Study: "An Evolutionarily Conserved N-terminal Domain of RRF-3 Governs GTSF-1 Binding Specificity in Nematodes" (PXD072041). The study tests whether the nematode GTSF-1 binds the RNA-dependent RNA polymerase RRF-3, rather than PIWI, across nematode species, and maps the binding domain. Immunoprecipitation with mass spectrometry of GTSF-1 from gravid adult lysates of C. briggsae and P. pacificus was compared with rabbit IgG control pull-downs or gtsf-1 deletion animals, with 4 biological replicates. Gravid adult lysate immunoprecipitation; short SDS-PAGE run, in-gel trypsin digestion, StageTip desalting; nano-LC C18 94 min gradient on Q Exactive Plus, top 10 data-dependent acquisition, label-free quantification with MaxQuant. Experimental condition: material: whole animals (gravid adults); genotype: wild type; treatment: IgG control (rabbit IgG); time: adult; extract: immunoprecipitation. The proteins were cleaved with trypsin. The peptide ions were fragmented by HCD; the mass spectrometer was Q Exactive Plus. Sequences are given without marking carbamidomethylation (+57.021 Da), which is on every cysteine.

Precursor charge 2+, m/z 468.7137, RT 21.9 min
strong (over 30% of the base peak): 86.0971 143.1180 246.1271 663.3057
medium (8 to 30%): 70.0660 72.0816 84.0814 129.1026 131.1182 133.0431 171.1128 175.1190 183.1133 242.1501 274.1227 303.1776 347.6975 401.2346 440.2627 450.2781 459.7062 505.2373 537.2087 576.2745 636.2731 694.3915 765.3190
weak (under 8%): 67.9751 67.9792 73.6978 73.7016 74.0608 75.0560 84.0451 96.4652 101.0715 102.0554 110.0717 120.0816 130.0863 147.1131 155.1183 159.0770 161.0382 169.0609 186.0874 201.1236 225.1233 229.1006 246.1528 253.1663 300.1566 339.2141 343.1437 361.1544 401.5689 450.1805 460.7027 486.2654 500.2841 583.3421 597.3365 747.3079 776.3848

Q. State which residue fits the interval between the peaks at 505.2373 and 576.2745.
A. The residue matching the gap of 71.0372 is alanine (A), residue mass 71.0371.

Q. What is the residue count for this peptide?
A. Peptide length = 9 residues.

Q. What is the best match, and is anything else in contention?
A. CLSASDAGR, high

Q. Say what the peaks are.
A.
mz,ion
86.0971,L/I immonium
133.0431,a1
159.0770,internal-SA
175.1190,y1
183.1133,internal-LS-H2O
201.1236,internal-LS
246.1271,a2
274.1227,b2
303.1776,y3
343.1437,b3-H2O
361.1544,b3
459.7062,precursor-H2O++
505.2373,y5
576.2745,y6
663.3057,y7
776.3848,y8

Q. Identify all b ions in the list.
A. b2 and b3.

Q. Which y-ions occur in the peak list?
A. y1, y3, y5, y6, y7 and y8.